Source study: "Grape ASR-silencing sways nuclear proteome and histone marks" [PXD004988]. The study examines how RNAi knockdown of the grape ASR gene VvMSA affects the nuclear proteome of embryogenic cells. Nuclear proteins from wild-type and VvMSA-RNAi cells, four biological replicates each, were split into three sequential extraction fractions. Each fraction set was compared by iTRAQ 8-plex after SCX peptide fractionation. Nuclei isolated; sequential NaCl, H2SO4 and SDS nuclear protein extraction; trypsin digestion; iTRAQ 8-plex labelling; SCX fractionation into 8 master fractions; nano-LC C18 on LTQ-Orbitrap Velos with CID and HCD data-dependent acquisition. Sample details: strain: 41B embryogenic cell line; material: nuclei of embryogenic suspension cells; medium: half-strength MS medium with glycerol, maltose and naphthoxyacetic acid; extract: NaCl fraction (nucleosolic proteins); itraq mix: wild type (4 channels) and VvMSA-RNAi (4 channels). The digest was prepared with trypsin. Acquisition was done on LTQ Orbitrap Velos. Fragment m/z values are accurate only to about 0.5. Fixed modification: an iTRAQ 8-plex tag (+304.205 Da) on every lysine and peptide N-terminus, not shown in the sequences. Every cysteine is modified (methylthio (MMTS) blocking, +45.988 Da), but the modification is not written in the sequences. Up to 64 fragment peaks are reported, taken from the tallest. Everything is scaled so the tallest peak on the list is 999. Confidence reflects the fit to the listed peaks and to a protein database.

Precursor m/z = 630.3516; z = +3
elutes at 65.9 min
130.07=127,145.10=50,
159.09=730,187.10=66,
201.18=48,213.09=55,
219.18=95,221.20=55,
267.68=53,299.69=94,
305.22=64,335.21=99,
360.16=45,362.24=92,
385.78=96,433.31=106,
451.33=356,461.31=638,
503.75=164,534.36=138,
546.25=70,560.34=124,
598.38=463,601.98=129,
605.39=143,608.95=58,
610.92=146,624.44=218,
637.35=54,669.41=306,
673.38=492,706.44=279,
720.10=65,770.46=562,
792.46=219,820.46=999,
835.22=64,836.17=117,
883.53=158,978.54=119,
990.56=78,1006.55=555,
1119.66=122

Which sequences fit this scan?
GVPDFWLTAM[Oxidation]K, 99%

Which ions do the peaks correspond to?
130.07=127 unknown,145.10=50 unknown,
159.09=730 imm(W),187.10=66 unknown,
201.18=48 unknown,213.09=55 unknown,
219.18=95 unknown,221.20=55 unknown,
267.68=53 unknown,299.69=94 y2²⁺,
305.22=64 unknown,335.21=99 y3²⁺,
360.16=45 unknown,362.24=92 b1,
385.78=96 y4²⁺,433.31=106 a2 or y1-H2O,
451.33=356 y1,461.31=638 b2,
503.75=164 b6²⁺,534.36=138 unknown,
546.25=70 unknown,560.34=124 b7²⁺,
598.38=463 y2,601.98=129 b8-H2O²⁺,
605.39=143 unknown,608.95=58 y7²⁺,
610.92=146 b8²⁺,624.44=218 parent-H2O³⁺,
637.35=54 b9-H2O²⁺,669.41=306 y3,
673.38=492 b4,706.44=279 unknown,
720.10=65 b10²⁺,770.46=562 y4,
792.46=219 a5,820.46=999 b5,
835.22=64 unknown,836.17=117 unknown,
883.53=158 y5,978.54=119 a6,
990.56=78 unknown,1006.55=555 b6,
1119.66=122 b7

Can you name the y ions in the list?
y1, y2, y3, y4, y5 and y7.

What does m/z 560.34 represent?
It is b7²⁺ at m/z 560.34: the first 7 residues (GVPDFWL), charge 2+.